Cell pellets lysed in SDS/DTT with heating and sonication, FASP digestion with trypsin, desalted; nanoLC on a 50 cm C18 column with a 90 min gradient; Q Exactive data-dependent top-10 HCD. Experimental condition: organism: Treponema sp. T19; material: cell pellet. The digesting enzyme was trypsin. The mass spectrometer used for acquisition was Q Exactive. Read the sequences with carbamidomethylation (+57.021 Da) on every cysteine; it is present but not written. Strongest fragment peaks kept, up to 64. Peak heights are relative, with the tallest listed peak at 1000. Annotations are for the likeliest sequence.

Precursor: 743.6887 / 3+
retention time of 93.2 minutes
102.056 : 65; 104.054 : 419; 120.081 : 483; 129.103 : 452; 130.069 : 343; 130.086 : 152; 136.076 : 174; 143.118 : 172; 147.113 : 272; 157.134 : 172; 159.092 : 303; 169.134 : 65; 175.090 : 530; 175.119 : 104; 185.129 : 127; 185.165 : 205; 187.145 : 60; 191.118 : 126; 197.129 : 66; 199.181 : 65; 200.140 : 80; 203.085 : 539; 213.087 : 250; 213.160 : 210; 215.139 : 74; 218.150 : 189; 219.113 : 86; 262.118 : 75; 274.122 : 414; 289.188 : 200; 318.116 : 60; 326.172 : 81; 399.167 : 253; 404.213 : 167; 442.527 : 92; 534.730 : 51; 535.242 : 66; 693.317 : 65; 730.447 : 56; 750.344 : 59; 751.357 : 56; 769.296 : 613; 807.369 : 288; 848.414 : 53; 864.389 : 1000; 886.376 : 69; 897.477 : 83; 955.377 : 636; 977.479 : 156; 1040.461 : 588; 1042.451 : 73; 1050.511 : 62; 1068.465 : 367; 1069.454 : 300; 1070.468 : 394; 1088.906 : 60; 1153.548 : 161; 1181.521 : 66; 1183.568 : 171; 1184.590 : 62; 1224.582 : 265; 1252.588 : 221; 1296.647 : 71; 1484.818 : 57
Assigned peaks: {"147.113": "y1+ +K", "218.150": "y2+ +A", "289.188": "y3+ +A", "404.213": "y4+ +D", "693.317": "y7+ +SAM", "750.344": "y8+ +G", "807.369": "y9+ +G", "864.389": "y10+ +G", "977.479": "y11+ +L", "203.085": "b2+ +MA", "274.122": "b3+ +A", "535.242": "b5+ +FN", "769.296": "b7+ +PD[+21.9819]", "955.377": "b8+ +W", "1068.465": "b9+ +I", "1252.588": "b11+ +IA", "129.103": "y1-H2O+", "130.086": "y1-NH3+", "200.140": "y2-H2O+", "175.090": "a2+", "1040.461": "a9+", "1224.582": "a11+", "157.134": "internal IA-CO", "185.129": "internal IA", "191.118": "internal AF-CO", "219.113": "internal AF", "262.118": "internal FN", "104.054": "immonium M", "120.081": "immonium F", "159.092": "immonium W"}
Putative peptide: MAAFNPDWIIALGGGSAMDAAK plus a sodium ion in place of a proton (+21.982 Da), site not determined
Match confidence: high, 90%
Observed mass: 2228.044 Da